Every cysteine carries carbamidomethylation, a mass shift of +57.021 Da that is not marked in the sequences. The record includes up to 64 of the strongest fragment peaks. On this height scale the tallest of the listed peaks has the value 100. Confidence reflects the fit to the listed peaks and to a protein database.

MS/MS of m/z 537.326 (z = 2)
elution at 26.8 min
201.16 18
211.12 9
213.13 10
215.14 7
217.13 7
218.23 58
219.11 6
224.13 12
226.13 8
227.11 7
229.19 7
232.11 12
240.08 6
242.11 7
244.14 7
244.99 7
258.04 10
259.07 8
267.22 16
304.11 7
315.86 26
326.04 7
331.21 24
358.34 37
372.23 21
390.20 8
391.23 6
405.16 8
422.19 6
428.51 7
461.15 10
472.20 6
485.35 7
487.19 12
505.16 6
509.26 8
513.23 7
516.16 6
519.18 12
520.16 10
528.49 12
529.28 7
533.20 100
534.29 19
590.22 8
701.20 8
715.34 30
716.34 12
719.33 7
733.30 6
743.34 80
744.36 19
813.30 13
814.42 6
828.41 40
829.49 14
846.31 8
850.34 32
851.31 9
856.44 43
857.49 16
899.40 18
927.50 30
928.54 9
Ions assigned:
  218.23 y2+
  331.21 y3+
  304.11 b2+
  405.16 b3+
  533.20 b4+
  267.22 b4++
  315.86 b5++
  743.34 b6+
  372.23 b6++
  856.44 b7+
  927.50 b8+
  201.16 y2-NH3+
  516.16 b4-NH3+
  528.49 prec-H2O++
  534.29 b4+ M+1
  744.36 b6+ M+1
  857.49 b7+ M+1
  928.54 b8+ M+1
Leading candidate: RFTQPIIAK
Confidence in the match: 0.99
PTMs: none
Formula: C50H84N14O12
Bond coverage: 7 of 8
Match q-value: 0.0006
From protein: Polyketide synthase PksJ (pksJ, P40806)
Position in protein: 3320-3328
Species: Bacillus subtilis
Residues whose order the peaks leave open: R1-F2

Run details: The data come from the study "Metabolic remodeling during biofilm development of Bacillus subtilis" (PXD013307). The sample was prepared from Bacillus subtilis subsp. subtilis NCIB 3610 = ATCC 6051 = DSM 10. The sample: strain: NCIB 3610; material: pellicle biofilm cells; time: 32 h. Proteins were subjected to digestion with trypsin. Fragmentation mode: HCD. Fragment masses are of low resolution, good to about 0.5 m/z.